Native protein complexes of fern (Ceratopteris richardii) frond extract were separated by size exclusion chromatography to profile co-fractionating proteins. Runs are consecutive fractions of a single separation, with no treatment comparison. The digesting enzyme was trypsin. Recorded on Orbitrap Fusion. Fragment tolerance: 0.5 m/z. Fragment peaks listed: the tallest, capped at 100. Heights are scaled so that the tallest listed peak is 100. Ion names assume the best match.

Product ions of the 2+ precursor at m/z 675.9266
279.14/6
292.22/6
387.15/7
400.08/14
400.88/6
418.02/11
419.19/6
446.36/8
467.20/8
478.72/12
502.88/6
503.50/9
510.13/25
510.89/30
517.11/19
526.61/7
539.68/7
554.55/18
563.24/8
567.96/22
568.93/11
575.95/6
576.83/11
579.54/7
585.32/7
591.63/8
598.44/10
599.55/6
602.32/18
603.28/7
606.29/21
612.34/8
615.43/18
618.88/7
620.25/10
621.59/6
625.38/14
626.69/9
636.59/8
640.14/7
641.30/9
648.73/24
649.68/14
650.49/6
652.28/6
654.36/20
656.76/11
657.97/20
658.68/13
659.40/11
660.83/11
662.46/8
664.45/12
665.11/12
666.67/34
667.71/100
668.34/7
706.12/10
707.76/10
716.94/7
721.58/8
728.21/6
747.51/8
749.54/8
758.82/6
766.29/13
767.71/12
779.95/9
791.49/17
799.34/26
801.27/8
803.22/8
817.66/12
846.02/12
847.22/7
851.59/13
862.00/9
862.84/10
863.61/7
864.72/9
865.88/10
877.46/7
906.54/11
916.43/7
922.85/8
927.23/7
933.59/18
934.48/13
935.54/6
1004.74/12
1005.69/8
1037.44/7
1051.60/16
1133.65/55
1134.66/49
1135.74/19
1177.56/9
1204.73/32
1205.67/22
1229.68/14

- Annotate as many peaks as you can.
  - 418.02: y_4
- 602.32: y_6 +LA
- 636.59: b_6
- 749.54: b_7 +I
- 933.59: b_9 +LA
- 1004.74: b_10 +A
- 1133.65: b_11 +E
- 1204.73: b_12 +A
- 585.32: y_6-NH3
- 916.43: b_9-NH3
- 666.67: precursor-H2O^2+
- 667.71: precursor-NH3^2+
- 603.28: y_6 M+1
- 934.48: b_9 M+1
- 1005.69: b_10 M+1
- 1134.66: b_11 M+1
- 1205.67: b_12 M+1

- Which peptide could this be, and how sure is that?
  - AVIVRPILAAEAK [very high, 98%]

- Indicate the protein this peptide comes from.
  Uncharacterized protein (KP509_05G028100, A0A8T2URV2), residues 318 to 330.

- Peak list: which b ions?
  b6, b7, b9, b10, b11 and b12.

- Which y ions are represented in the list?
  y4 and y6.